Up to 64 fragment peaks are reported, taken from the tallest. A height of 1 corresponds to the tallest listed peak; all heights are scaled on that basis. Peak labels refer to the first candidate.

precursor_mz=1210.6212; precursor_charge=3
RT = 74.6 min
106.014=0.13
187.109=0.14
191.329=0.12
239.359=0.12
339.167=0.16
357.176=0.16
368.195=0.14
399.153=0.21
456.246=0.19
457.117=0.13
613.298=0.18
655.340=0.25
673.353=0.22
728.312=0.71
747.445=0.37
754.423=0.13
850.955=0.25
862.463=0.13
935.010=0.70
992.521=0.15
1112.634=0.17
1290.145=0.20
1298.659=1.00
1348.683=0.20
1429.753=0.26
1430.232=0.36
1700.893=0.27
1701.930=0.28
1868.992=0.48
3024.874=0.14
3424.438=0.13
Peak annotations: 747.445 y(7), 862.463 y(8), 1112.634 y(10), 1700.893 y(16), 850.955 y(16)++, 1868.992 y(18), 935.010 y(18)++, 992.521 y(19)++, 1298.659 y(25)++, 187.109 b(2), 673.353 b(7), 1290.145 y(25)-NH3++, 357.176 b(4)-H2O, 456.246 b(5)-H2O, 655.340 b(7)-H2O, 754.423 b(8)-H2O, 399.153 internal-PADD
Top candidate: SVTSVQAVYVPADDLTDPAPATTFAHLDATTVLSR [60%]

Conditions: This one is from Saccharomyces cerevisiae. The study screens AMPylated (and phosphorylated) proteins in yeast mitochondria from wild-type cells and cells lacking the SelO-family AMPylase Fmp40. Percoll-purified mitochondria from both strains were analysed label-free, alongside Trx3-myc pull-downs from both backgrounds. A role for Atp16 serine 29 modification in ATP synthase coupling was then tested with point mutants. The sample: material: mitochondria; genotype: fmp40 deletion; method: Orbitrap Exploris 480, DDA positive mode. Digestion was done with trypsin. Fragmentation used: HCD.